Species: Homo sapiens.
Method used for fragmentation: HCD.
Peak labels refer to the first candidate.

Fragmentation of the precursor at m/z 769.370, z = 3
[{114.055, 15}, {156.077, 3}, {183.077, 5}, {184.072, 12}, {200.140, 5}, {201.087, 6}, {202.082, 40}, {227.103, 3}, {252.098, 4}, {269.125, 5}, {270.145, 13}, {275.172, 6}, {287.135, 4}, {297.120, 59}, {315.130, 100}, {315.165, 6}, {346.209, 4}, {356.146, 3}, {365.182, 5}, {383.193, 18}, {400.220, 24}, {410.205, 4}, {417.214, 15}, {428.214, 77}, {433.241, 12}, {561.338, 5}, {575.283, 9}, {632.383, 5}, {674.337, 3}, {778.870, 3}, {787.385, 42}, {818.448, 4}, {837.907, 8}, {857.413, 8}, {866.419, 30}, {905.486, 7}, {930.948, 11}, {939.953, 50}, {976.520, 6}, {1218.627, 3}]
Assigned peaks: 275.172 (y3); 346.209 (y4); 433.241 (y5); 561.338 (y6); 818.448 (y8); 905.486 (y9); 976.520 (y10); 1218.627 (y12); 674.337 (y13 2+); 787.385 (y15 2+); 837.907 (y16 2+); 866.419 (y17 2+); 939.953 (y18 2+); 114.055 (b1); 201.087 (b2); 315.130 (b3); 428.214 (b4); 575.283 (b5); 200.140 (y2-H2O); 778.870 (y15-NH3 2+); 857.413 (y17-H2O 2+); 930.948 (y18-H2O 2+); 183.077 (b2-H2O); 297.120 (b3-H2O); 410.205 (b4-H2O); 287.135 (a3); 400.220 (a4); 184.072 (int. SN-H2O); 202.082 (int. SN); 227.103 (int. PE); 315.165 (int. SNI); 356.146 (int. PEE)
Best hit: [Acetyl]-ASNIFGTPEENQASWAKSAGAK, probability 99%
PTMs: acetylation on the N-terminus
Chemical formula: C100H152N28O35
Monoisotopic mass: 2305.0975 Da
From protein: Jupiter microtubule associated homolog 1 (JPT1, Q9UK76)
Residues: 48-69
Precursor neutral mass: 2305.088 Da